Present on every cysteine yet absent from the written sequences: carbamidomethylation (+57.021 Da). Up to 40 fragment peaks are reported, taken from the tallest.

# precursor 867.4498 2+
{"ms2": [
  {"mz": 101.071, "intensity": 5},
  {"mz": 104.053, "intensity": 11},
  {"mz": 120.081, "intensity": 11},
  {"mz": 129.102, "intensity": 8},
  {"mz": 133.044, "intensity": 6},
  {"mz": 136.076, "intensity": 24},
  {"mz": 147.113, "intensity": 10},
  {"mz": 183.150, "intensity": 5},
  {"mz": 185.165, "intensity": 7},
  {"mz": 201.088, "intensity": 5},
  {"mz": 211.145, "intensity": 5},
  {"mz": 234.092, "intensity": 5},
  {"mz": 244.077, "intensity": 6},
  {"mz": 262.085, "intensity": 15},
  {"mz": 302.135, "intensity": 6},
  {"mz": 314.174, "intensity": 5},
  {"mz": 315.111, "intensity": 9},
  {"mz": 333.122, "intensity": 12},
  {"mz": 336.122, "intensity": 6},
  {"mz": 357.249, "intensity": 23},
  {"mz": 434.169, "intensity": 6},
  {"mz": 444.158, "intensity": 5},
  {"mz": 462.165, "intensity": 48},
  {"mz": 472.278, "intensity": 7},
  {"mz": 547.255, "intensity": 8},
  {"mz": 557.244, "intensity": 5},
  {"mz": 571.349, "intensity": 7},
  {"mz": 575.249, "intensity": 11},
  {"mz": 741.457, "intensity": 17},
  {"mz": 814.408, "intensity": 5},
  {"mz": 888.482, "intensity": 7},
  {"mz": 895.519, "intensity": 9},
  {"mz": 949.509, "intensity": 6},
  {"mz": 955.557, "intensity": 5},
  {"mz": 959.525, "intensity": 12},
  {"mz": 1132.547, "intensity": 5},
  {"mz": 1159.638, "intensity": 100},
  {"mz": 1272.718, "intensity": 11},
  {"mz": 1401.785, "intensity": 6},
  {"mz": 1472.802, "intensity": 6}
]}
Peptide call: CTAEIPLTDAMIASLK (high, 90%)
Mods: only the fixed ones; Calculated monoisotopic mass: 1732.8739 Da; Mass error: +6.4 ppm; Backbone bonds with an ion: 6 of 15; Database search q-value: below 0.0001; Observed mass: 1732.885 Da
Peak annotations: 104.053 is Imm-M, 129.102 is y1-H2O, 133.044 is a1, 147.113 is y1, 183.150 is IP-CO internal, 201.088 is AE internal, 211.145 is IP internal, 234.092 is a2, 244.077 is b2-H2O, 262.085 is b2, 302.135 is TAE internal, 315.111 is b3-H2O, 333.122 is b3, 434.169 is a4, 444.158 is b4-H2O, 462.165 is b4, 547.255 is a5, 557.244 is b5-H2O, 575.249 is b5, 949.509 is y9, 1159.638 is y11, 1272.718 is y12, 1472.802 is y14

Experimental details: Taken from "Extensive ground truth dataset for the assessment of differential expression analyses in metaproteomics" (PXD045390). Enzyme: trypsin. Tandem mass spectra were obtained on Orbitrap Exploris 480 by means of HCD fragmentation.